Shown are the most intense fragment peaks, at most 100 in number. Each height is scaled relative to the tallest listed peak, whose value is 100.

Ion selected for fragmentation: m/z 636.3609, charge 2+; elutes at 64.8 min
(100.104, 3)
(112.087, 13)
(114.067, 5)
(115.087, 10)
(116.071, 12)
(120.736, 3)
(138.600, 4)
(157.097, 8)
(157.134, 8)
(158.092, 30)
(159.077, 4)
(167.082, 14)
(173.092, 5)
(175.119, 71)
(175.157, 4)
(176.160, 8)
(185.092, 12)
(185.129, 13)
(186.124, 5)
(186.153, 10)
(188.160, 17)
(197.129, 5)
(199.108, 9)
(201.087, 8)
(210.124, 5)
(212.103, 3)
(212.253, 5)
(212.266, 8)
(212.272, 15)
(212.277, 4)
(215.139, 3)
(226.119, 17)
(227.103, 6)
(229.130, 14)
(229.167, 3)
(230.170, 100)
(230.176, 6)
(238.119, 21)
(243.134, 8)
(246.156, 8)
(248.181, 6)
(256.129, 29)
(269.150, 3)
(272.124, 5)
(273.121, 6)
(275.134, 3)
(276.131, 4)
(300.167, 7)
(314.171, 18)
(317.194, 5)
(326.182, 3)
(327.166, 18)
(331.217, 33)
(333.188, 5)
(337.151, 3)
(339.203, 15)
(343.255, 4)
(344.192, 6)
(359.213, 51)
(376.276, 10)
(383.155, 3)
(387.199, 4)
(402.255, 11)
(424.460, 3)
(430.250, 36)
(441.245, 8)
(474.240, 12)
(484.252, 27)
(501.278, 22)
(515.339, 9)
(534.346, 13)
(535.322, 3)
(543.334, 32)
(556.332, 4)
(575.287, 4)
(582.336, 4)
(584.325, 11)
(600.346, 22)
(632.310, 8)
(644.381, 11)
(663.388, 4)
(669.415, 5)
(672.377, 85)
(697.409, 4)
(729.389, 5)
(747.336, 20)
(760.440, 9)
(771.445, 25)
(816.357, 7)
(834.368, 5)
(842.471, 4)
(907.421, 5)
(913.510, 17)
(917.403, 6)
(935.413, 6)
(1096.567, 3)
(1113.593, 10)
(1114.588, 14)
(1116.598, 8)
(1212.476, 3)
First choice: (tmt)-EALEVPSAAR
Reliability: firm, 99%
Modifications: a TMT 6/10/11-plex tag on the N-terminus | Calculated mass: 1270.7084 Da | Mass error: -0.9 ppm | Bonds covered: 8 of 9 | Protein's organism: Drosophila melanogaster | Neutral mass: 1270.707 Da | Residues the ladder does not order: P6-S7
Fragment assignments: 230.170: cleaved tag, 672.377: b4+, 175.119: y1+, 359.213: b1+, 430.250: b2+, 331.217: a1+, 543.334: b3+, 158.092: y1-NH3+, 256.129: int(PSA), 484.252: y5-NH3+, 771.445: b5+, 600.346: y6+, 501.278: y5+, 238.119: int(PSA-H2O), 327.166: int(PSAA), 314.171: int(ALE), 913.510: y9+, 229.130: y2-NH3+, 167.082: int(PS-H2O), 185.129: int(AL), 112.087: immonium R-NH3, 185.092: int(PS), 644.381: a4+, 402.255: a2+, 515.339: a3+, 157.134: int(AL-CO), 157.097: int(PS-CO), 246.156: y2+, 243.134: int(LE), 300.167: y3-NH3+, 317.194: y3+, 197.129: int(VP), 729.389: y7+, 159.077: int(SA), 582.336: y6-H2O+, 842.471: y8+, 387.199: y4-NH3+, 215.139: int(LE-CO)

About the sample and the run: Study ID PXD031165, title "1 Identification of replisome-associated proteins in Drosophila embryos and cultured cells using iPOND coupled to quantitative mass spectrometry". Material from Drosophila melanogaster was analysed. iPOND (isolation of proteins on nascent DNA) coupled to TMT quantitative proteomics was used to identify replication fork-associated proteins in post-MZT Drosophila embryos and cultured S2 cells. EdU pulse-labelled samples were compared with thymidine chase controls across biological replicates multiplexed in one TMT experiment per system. Conditions of this sample: material: whole embryos; time: 3-5 h after egg laying (post-MZT); extract: iPOND streptavidin pull-down of EdU-labelled nascent chromatin; multiplexed conditions: EdU pulse and thymidine chase replicates. Protein digestion was performed with trypsin. Fragmentation = HCD.